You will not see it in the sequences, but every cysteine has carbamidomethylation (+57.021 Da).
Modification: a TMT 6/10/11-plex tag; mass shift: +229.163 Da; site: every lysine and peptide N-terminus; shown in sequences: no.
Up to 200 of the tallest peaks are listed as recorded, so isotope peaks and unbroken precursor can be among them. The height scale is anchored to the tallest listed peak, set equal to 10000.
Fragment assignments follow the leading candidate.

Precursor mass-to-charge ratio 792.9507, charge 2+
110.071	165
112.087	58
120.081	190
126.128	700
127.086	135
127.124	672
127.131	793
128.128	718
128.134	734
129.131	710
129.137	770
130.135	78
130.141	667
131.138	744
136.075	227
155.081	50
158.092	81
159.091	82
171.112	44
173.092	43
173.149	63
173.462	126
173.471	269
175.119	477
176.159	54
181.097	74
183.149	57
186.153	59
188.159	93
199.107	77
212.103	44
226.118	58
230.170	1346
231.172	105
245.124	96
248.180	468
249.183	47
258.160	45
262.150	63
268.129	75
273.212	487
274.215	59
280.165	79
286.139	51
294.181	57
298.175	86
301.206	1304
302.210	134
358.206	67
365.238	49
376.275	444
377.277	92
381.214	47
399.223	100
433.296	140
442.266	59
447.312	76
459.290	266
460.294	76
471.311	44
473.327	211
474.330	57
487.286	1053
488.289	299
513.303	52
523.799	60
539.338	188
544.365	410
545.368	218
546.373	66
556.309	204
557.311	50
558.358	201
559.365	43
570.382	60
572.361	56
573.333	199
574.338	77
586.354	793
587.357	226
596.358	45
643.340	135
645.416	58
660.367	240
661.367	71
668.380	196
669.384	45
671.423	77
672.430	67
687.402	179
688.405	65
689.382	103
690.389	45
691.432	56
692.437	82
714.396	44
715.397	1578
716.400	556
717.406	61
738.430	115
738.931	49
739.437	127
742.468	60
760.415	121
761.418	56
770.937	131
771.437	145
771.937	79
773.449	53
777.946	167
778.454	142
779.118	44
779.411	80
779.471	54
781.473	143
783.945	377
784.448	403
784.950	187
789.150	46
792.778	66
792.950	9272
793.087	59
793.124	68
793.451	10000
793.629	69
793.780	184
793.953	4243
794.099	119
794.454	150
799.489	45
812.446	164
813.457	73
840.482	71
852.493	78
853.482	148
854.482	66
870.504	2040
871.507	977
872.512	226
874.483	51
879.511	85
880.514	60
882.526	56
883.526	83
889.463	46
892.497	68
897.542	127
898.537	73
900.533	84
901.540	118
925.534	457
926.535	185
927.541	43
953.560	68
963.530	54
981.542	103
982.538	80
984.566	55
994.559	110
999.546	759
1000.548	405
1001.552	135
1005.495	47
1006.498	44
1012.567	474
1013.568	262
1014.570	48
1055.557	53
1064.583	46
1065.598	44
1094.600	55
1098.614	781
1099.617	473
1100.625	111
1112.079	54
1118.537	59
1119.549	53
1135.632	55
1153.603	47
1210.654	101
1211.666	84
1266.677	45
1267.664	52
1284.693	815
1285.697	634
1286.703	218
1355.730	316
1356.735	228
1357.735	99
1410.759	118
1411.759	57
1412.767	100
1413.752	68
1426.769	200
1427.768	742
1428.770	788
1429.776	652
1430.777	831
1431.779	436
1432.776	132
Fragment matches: 175.119 = y1+ +R, 262.150 = y2+ +S, 573.333 = y5+ +PTL, 660.367 = y6+ +S, 773.449 = y7+ +I, 870.504 = y8+ +P, 999.546 = y9+ +E, 1098.614 = y10+ +V, 1284.693 = y11+ +W, 301.206 = b1+ +A, 487.286 = b2+ +W, 586.354 = b3+ +V, 715.397 = b4+ +E, 812.446 = b5+ +P, 925.534 = b6+ +I, 1012.567 = b7+ +S, 1210.654 = b9+ +PT, 158.092 = y1-NH3+, 245.124 = y2-NH3+, 358.206 = y3-NH3+, 556.309 = y5-NH3+, 643.340 = y6-NH3+, 852.493 = y8-H2O+, 853.482 = y8-NH3+, 981.542 = y9-H2O+, 1266.677 = y11-H2O+, 1267.664 = y11-NH3+, 994.559 = b7-H2O+, 273.212 = a1+, 459.290 = a2+, 558.358 = a3+, 687.402 = a4+, 897.542 = a6+, 984.566 = a7+, 783.945 = precursor-H2O++, 792.950 = precursor++, 171.112 = internal PT-CO, 181.097 = internal PT-H2O, 199.107 = internal PT, 268.129 = internal SPT-H2O, 280.165 = internal PIS-H2O, 286.139 = internal SPT, 298.175 = internal PIS, 399.223 = internal ISPT, 112.087 = R-NH3 immonium, 159.091 = W immonium, 230.170 = cleaved tag, 126.128 = tag reporter, 127.124 = tag reporter, 127.131 = tag reporter, 128.128 = tag reporter, 128.134 = tag reporter, 129.131 = tag reporter, 129.137 = tag reporter, 130.135 = tag reporter, 130.141 = tag reporter, 131.138 = tag reporter, 231.172 = cleaved tag isotope, 274.215 = a1+ isotope, 302.210 = b1+ isotope, 460.294 = a2+ isotope, 488.289 = b2+ isotope, 557.311 = y5-NH3+ isotope, 559.365 = a3+ isotope, 574.338 = y5+ isotope, 587.357 = b3+ isotope, 661.367 = y6+ isotope, 688.405 = a4+ isotope, 716.400 = b4+ isotope, 717.406 = b4+ 2nd isotope, 784.448 = precursor-H2O++ isotope, 784.950 = precursor-H2O++ 2nd isotope, 793.451 = precursor++ isotope, 793.953 = precursor++ 2nd isotope, 794.454 = precursor++ 3rd isotope, 854.482 = y8-NH3+ isotope, 871.507 = y8+ isotope, 872.512 = y8+ 2nd isotope, 926.535 = b6+ isotope, 927.541 = b6+ 2nd isotope, 982.538 = y9-H2O+ isotope, 1000.548 = y9+ isotope, 1001.552 = y9+ 2nd isotope, 1013.568 = b7+ isotope, 1014.570 = b7+ 2nd isotope, 1099.617 = y10+ isotope, 1100.625 = y10+ 2nd isotope, 1211.666 = b9+ isotope, 1285.697 = y11+ isotope, 1286.703 = y11+ 2nd isotope
Leading candidate: AWVEPISPTLSR
Conf.: confident, 99%
Other possibilities: n/a
Elemental formula: C70[13C]4H118N17[15N]O20 | Calculated mass: 1583.8874 Da | Intensity explained: 79% | Cleavages seen: 10 of 11 | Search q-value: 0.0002 | From protein: ADP-ribosylation factor GTPase-activating protein (CTHT_0054320, G0SBP6) | Protein positions: 859-870 | Species: Chaetomium thermophilum | Precursor neutral mass: 1583.887 Da

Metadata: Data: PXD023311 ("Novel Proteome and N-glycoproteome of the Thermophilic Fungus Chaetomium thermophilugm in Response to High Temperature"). In terms of species, the sample is from Thermochaetoides thermophila. Sample conditions: strain: CGMCC 3.17990; material: mycelium; medium: CCM medium; time: 3 days growth; temperature: 30, 50 and 55 °C mixed in one TMT set; fraction: 15. enzyme=trypsin. Peptides were fragmented with HCD and the spectra were recorded on Q Exactive Plus.